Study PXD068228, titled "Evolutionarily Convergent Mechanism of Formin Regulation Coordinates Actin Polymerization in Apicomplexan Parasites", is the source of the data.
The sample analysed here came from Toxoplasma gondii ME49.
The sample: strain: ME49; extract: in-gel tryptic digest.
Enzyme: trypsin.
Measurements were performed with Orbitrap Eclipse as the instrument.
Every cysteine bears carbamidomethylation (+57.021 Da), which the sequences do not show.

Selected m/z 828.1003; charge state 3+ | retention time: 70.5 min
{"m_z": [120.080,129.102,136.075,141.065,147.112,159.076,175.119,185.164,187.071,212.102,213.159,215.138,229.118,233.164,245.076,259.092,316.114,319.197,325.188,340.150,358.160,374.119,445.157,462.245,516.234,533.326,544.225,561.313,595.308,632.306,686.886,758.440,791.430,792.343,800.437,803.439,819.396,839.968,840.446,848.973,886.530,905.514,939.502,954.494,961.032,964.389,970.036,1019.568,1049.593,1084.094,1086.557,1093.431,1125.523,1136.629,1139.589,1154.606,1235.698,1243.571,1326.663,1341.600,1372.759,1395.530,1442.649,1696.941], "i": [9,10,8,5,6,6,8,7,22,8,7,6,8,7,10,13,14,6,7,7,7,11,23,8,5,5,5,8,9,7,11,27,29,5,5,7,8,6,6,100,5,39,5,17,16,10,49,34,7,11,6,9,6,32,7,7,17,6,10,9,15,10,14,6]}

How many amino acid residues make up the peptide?
Length: 22 residues.

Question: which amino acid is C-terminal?
That is lysine (K).

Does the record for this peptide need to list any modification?
None.

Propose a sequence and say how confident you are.
ADEEVELPNLHVSYKPQTITAK, 0.99

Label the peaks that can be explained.
129.102 -> y1-H2O, 136.075 -> Imm-Y, 147.112 -> y1, 159.076 -> a2, 187.071 -> b2, 212.102 -> PN internal, 215.138 -> TI internal, 229.118 -> EV internal, 245.076 -> DE internal, 259.092 -> EE internal, 316.114 -> b3, 319.197 -> y3, 325.188 -> LPN internal, 340.150 -> EEV-H2O internal, 358.160 -> EEV internal, 374.119 -> DEE internal, 445.157 -> b4, 462.245 -> PNLH internal, 533.326 -> y5, 544.225 -> b5, 561.313 -> PNLHV internal, 686.886 -> y12++, 758.440 -> y7, 800.437 -> y14++, 839.968 -> y15-H2O++, 848.973 -> y15++, 886.530 -> y8, 905.514 -> y16++, 961.032 -> y17-H2O++, 970.036 -> y17++, 1019.568 -> y18++, 1049.593 -> y9, 1084.094 -> y19++, 1136.629 -> y10, 1235.698 -> y11, 1372.759 -> y12, 1696.941 -> y15

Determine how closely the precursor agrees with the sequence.
The m/z should be 828.0990 in theory, so the error is +1.6 ppm.

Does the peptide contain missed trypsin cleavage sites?
No.

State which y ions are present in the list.
y1, y3, y5, y7, y8, y9, y10, y11, y12, y14, y15, y16, y17, y18 and y19.